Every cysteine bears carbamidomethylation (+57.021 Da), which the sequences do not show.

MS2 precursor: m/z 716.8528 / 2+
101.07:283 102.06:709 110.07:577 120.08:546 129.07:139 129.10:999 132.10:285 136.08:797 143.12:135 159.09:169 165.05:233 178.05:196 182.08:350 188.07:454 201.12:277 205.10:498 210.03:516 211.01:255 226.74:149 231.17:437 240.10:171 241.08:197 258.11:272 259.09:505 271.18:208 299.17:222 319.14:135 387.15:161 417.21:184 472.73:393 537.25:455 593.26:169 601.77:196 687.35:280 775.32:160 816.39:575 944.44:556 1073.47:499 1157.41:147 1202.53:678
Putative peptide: AGGLKEMEQEEVL
Certainty: 99%
Not ruled out: -
Modified residues: none; Formula: C60H101N15O23S; Calculated monoisotopic mass: 1431.6915 Da; Share of listed intensity explained: 44%; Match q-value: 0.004; Protein match: Kelch-like protein 22 (KLHL22, Q53GT1); Residues: 80-92; Organism: Homo sapiens
Labelled peaks: y1 132.10; y2 231.17; b2 129.07; b4 299.17; b7 687.35; b8 816.39; b9 944.44; b9++ 472.73; b10 1073.47; b10++ 537.25; b11 1202.53; b11++ 601.77; b11-NH3++ 593.26; a2 101.07; a4 271.18; internal EQE 387.15; Imm-E 102.06

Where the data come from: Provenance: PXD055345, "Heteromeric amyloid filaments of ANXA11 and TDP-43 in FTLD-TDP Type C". Sample origin: Homo sapiens. Experimental condition: material: prefrontal cortex, sarkosyl-insoluble filament extract; clinical group: FTLD-TDP type C; extract: sarkosyl-insoluble, chymotrypsin digest; fraction: 1. The sample was digested using chymotrypsin. Setup: Q Exactive Plus, HCD.